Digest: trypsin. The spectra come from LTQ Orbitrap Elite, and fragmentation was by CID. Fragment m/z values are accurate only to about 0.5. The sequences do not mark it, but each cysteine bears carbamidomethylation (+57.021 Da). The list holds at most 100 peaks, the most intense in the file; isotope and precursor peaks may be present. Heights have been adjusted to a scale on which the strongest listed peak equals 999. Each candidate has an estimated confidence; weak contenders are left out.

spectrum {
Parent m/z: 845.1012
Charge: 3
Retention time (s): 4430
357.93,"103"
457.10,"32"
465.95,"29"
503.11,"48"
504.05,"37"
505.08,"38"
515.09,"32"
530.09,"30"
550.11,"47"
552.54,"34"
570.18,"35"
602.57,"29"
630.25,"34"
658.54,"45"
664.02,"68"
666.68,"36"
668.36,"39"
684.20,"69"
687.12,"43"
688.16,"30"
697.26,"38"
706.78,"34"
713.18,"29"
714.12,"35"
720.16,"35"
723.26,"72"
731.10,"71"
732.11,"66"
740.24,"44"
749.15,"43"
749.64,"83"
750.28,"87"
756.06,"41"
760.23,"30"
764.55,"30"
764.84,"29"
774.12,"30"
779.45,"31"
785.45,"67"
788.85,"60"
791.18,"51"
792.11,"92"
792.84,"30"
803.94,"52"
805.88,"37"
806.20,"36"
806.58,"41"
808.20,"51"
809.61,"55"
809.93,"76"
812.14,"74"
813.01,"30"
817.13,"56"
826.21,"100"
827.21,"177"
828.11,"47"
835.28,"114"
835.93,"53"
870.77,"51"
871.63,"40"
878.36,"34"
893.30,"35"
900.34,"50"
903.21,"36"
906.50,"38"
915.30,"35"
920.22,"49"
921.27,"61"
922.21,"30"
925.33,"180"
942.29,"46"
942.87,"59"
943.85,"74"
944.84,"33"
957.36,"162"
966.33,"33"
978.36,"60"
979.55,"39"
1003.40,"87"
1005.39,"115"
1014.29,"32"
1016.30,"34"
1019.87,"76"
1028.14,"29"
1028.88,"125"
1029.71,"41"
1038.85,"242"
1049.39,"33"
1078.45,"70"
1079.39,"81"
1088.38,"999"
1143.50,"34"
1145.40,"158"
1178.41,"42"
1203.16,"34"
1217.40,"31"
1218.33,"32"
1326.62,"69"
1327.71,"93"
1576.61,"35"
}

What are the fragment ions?
y3 at 357.93; y4 at 457.10; y7 at 684.20; y8 at 785.45; y9 at 900.34; y10 at 957.36; y15++ at 764.84; y20++ at 1028.88; b9 at 1005.39; b14 at 1576.61; b17++ at 925.33; b19++ at 1003.40; b20++ at 1038.85; b21++ at 1088.38; b22++ at 1145.40; b21-H2O++ at 1079.39

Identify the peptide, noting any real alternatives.
  DYVVVATTRPETMLGDTGVAVNPK | firm, 99%

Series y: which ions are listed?
y3, y4, y7, y8, y9, y10, y15 and y20.

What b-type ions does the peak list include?
b9, b14, b17, b19, b20, b21 and b22.

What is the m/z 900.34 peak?
That peak, m/z 900.34, is y9: the last 9 residues (DTGVAVNPK), charge 1+.